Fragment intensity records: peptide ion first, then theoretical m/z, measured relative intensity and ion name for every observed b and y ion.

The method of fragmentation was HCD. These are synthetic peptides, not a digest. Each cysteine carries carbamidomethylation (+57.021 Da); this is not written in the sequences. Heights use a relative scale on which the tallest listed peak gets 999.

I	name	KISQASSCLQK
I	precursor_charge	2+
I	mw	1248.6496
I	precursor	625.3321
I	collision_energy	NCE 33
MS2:
147.113   160 y1+
242.186   160 b2+
275.171   119 y2+
308.177   6 b6++
329.218   39 b3+
388.255   63 y3+
431.708   7 b8++
457.277   25 b4+
488.250   13 b9++
504.743   8 y9++
528.314   47 b5+
548.286   68 y4+
552.279   9 b10++
561.285   10 y10++
615.346   35 b6+
635.318   92 y5+
702.378   43 b7+
722.350   235 y6+
793.387   263 y7+
862.409   132 b8+
921.446   100 y8+
975.493   137 b9+
1008.478   999 y9+
1103.551   84 b10+
1121.562   268 y10+

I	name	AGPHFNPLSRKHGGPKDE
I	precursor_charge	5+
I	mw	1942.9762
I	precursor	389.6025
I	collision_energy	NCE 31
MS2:
129.066   245 b2+
148.060   350 y1+
182.092   18 b4++
244.621   63 y4++
263.087   186 y2+
273.132   24 y5++
363.178   33 b4+
370.172   100 y7++
370.860   24 y10+++
391.182   85 y3+
408.555   26 y11+++
440.905   342 y12+++
478.920   29 y13+++
488.235   207 y4+
512.270   44 y9++
518.608   79 b15+++
527.943   38 y14+++
545.257   84 y5+
555.786   999 y10++
573.629   279 y15+++
602.278   250 y6+
612.328   275 y11++
660.855   438 y12++
717.876   110 y13++
739.337   70 y7+
791.410   64 y14++
867.432   16 y8+
1110.565   15 y10+

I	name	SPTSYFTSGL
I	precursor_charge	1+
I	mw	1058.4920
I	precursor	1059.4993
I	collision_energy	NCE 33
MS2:
132.102   88 y1+
185.092   614 b2+
189.123   211 y2+
276.155   309 y3+
286.140   999 b3+
373.172   970 b4+
377.203   228 y4+
524.271   145 y5+
536.235   709 b5+
683.304   319 b6+
687.335   55 y6+
784.351   140 b7+

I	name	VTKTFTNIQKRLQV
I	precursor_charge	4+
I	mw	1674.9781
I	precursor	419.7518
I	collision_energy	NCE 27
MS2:
118.086   30 y1+
201.123   30 b2+
246.145   9 y2+
322.216   7 y5++
329.218   3 b3+
359.229   5 y3+
386.245   19 y6++
396.716   6 b7++
430.266   7 b4+
442.787   49 y7++
477.621   15 b12+++
492.628   149 y12+++
499.809   108 y8++
515.330   42 y4+
520.307   289 b13+++
526.310   583 y13+++
550.333   150 y9++
623.867   168 y10++
643.425   81 y5+
674.391   999 y11++
738.438   29 y12++
771.484   80 y6+
792.425   9 b7+
884.568   15 y7+
998.611   12 y8+
1099.658   12 y9+

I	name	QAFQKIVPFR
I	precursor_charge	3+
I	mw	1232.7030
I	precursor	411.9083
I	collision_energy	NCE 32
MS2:
175.119   306 y1+
200.103   20 b2+
210.124   100 y3++
259.658   7 y4++
322.187   91 y2+
347.171   86 b3+
380.247   14 y6++
419.240   999 y3+
475.230   18 b4+
517.811   8 y8++
518.309   346 y4+
553.329   8 y9++
603.325   18 b5+
631.393   177 y5+
716.409   9 b6+
759.488   68 y6+
887.546   12 y7+

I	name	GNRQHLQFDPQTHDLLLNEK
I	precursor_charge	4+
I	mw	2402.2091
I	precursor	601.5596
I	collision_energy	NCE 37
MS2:
147.113   568 y1+
276.155   167 y2+
297.149   384 b5++
328.173   138 b3+
353.691   435 b6++
366.181   73 b9+++
390.198   305 y3+
417.720   534 b7++
456.231   144 b4+
491.272   259 y8++
503.282   218 y4+
520.587   40 b13+++
541.796   41 y9++
548.768   999 b9++
558.929   827 b14+++
593.290   830 b5+
596.624   230 b15+++
597.294   283 b10++
616.366   173 y5+
654.351   393 y11++
661.323   167 b11++
706.374   392 b6+
711.847   112 b12++
711.865   112 y12++
729.451   195 y6+
834.433   131 b7+
837.890   145 b14++
844.477   227 y7+
894.432   384 b15++
950.974   87 b16++
981.536   186 y8+
1007.516   247 b17++
1082.584   115 y9+
1096.528   321 b9+
1307.695   70 y11+

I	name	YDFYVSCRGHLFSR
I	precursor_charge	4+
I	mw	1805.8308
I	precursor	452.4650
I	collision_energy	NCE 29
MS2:
175.119   71 y1+
262.151   41 y2+
279.098   99 b2+
373.854   43 y9+++
406.877   66 y10+++
409.219   114 y3+
426.166   52 b3+
461.231   85 y11+++
510.254   69 y12+++
516.761   62 y8++
522.303   61 y4+
548.596   16 y13+++
560.277   797 y9++
609.812   999 y10++
691.343   770 y11++
716.384   32 y6+

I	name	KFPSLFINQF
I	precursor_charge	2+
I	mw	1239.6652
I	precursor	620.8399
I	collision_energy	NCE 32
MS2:
166.086   405 y1+
276.171   296 b2+
294.145   191 y2+
408.188   158 y3+
417.250   216 b7++
460.255   71 b4+
474.271   36 b8++
538.300   70 b9++
573.340   436 b5+
720.408   999 b6+
833.492   550 b7+
947.535   299 b8+
965.509   82 y8+
1075.594   142 b9+

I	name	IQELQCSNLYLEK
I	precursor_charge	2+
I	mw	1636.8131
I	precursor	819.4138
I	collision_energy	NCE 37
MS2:
147.113   234 y1+
242.150   999 b2+
276.155   190 y2+
371.193   626 b3+
389.239   181 y3+
552.303   382 y4+
665.387   141 y5+
779.430   73 y6+
866.462   138 y7+
1026.492   185 y8+
1154.551   79 y9+
1267.635   99 y10+

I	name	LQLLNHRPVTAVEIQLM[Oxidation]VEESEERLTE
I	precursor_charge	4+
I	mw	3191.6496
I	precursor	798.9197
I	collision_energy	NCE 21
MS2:
148.060   250 y1+
242.150   63 b2+
249.108   435 y2+
362.192   64 y3+
518.293   78 y4+
561.251   73 y9++
571.665   208 b15+++
609.360   326 b16+++
610.786   104 y10++
647.336   183 y5+
658.372   999 b17+++
671.901   43 b12++
691.394   172 b18+++
734.409   238 b19+++
736.423   278 b13++
740.845   119 y12++
776.378   234 y6+
777.423   254 b20+++
825.420   44 y21+++
856.994   928 b15++
861.417   56 y14++
863.411   406 y7+
892.462   52 b23+++
913.536   406 b16++
944.496   373 b24+++
975.472   80 y16++
982.190   646 b25+++
987.054   568 b17++
992.453   391 y8+
1015.873   249 b26+++
1036.588   278 b18++
1101.109   111 b19++
1111.049   70 y19++
1121.496   289 y9+
1165.630   66 b20++
1220.564   199 y10+
1367.599   71 y11+

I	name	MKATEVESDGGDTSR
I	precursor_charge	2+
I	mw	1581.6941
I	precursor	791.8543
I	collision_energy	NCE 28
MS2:
175.119   26 y1+
260.143   474 b2+
331.180   310 b3+
363.199   277 y3+
432.228   79 b4+
561.270   213 b5+
592.269   373 y6+
660.339   266 b6+
707.295   128 y7+
726.334   392 y14++
789.381   170 b7+
794.328   416 y8+
923.370   714 y9+
991.440   139 b9+
1022.439   681 y10+
1151.481   306 y11+
1220.510   57 b12+
1252.529   619 y12+
1323.566   999 y13+

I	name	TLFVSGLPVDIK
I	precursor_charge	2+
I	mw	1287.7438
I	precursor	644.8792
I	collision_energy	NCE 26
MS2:
147.113   139 y1+
215.139   999 b2+
260.197   100 y2+
362.207   341 b3+
461.276   50 b4+
537.813   211 y10++
571.345   262 y5+
594.355   39 y11++
741.451   230 y7+
828.483   829 y8+
927.551   397 y9+
1074.619   432 y10+

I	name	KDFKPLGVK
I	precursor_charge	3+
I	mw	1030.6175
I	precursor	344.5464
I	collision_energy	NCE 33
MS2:
147.113   939 y1+
244.129   165 b2+
246.181   174 y2+
257.173   163 y5++
303.203   711 y3+
321.221   62 y6++
391.198   209 b3+
394.755   42 y7++
416.287   557 y4+
513.340   999 y5+
519.293   79 b4+
641.434   162 y6+
729.429   36 b6+